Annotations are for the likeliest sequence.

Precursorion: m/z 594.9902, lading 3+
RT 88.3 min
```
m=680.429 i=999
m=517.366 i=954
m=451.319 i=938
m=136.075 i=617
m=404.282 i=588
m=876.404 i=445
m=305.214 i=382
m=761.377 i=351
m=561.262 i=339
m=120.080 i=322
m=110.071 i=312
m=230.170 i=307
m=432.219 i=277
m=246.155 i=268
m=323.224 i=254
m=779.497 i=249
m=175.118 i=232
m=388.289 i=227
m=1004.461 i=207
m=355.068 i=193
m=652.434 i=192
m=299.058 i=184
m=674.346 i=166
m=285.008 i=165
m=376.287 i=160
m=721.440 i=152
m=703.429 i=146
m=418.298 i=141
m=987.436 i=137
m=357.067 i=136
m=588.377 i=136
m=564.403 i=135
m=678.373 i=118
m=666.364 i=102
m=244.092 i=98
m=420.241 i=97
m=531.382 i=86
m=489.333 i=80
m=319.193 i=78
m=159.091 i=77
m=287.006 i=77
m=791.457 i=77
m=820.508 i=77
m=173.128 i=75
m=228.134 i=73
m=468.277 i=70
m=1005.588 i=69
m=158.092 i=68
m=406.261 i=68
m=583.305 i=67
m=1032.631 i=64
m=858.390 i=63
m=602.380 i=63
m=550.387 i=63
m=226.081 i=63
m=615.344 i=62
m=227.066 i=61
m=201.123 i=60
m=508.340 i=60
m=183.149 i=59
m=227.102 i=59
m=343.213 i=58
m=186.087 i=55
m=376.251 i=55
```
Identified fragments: 680.429 is b3; 517.366 is b2; 136.075 is Y immonium; 404.282 is b1; 876.404 is y8; 305.214 is whole tag; 761.377 is y7; 561.262 is y5; 432.219 is y4; 246.155 is y2; 779.497 is b4; 175.118 is y1; 1004.461 is y9; 652.434 is a3; 674.346 is y6; 376.287 is a1; 987.436 is y9-NH3; 244.092 is QD internal; 173.128 is SL-CO internal; 228.134 is VQ internal; 158.092 is y1-NH3; 858.390 is y8-H2O; 201.123 is SL internal
Top hit: [TMTpro]-VLYVQDSLEGEAR
How sure: very strong
Other contenders: none in contention
Calculated monoisotopic mass: 1781.9484 Da | Mass error: +0.2 ppm | Cleavages seen: 11 of 12 | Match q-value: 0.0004 | Taxon: Mus musculus

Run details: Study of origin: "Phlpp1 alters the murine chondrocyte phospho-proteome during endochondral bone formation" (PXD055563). Sample source (organism): Mus musculus. Conditions of this sample: material: chondrocytes; extract: total protein (unenriched); fraction: 01. Digest: trypsin. Instrument | Orbitrap Fusion Lumos.